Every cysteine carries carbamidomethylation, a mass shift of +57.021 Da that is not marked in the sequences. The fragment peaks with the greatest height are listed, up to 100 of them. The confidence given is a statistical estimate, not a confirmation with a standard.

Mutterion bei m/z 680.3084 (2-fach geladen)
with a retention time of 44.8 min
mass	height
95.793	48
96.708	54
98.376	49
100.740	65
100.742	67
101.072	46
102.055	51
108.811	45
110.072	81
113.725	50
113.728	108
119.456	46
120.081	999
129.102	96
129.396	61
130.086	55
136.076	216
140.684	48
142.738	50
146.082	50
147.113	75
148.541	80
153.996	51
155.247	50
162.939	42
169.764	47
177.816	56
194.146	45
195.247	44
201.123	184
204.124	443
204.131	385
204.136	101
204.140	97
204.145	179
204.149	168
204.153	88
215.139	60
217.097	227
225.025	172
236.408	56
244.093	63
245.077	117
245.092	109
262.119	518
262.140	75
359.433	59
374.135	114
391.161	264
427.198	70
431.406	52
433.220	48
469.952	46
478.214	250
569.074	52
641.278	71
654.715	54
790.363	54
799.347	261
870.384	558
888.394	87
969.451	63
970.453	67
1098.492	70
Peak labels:
102.055	imm. E
120.081	imm. F
129.102	y1-H2O
130.086	y1-NH3
136.076	imm. Y
147.113	y1
244.093	int(NE)
245.077	int(ED)
245.092	b2-NH3
262.119	b2
262.140	y2
374.135	b3-NH3
391.161	b3
478.214	y4
641.278	y5
799.347	y7
870.384	y8
969.451	y9
970.453	y9 isotope
Possible peptides: {"FNEVASAYSEDK": 0.99}
Modifications: none; Calculated monoisotopic mass: 1358.5990 Da; Explained intensity: 50%; Backbone bonds with an ion: 8 of 11; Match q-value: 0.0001

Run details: Digest: trypsin. MS instrument: Q Exactive.